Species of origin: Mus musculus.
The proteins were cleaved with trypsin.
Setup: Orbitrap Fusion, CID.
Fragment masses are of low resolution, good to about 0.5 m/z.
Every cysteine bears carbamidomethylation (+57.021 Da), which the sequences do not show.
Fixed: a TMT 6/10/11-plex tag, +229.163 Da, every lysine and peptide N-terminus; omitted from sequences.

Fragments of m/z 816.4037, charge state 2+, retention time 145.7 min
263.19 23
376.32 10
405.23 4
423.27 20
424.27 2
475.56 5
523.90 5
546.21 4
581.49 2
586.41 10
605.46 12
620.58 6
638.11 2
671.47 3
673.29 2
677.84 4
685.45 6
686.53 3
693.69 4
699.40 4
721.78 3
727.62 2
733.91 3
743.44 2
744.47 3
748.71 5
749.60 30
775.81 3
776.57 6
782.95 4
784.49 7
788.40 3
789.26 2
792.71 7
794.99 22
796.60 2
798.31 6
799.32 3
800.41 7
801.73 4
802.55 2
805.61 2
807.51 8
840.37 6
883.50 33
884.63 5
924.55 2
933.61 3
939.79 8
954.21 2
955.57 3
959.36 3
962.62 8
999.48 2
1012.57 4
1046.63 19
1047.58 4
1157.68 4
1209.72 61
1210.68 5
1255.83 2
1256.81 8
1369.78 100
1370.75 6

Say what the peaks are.
263.19 -> y2, 423.27 -> y3, 586.41 -> y4, 699.40 -> y5, 883.50 -> y7, 1012.57 -> y8, 620.58 -> b3, 749.60 -> b4, 933.61 -> b6, 1046.63 -> b7, 1209.72 -> b8, 1369.78 -> b9, 405.23 -> y3-H2O, 807.51 -> prec-H2O++, 424.27 -> y3 13C, 884.63 -> y7 13C, 1047.58 -> b7 13C, 1210.68 -> b8 13C, 1370.75 -> b9 13C

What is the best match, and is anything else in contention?
YNIEPSLYCPF [99%]

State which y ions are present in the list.
y2, y3, y4, y5, y7 and y8.

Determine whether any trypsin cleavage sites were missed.
Missed cleavages: none.

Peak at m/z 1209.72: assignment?
The peak at m/z 1209.72 belongs to b8, i.e. the first 8 residues (YNIEPSLY), charge 1+.

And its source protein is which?
Mitochondrial intermediate peptidase (Mipep, A6H611), residues 368 to 378.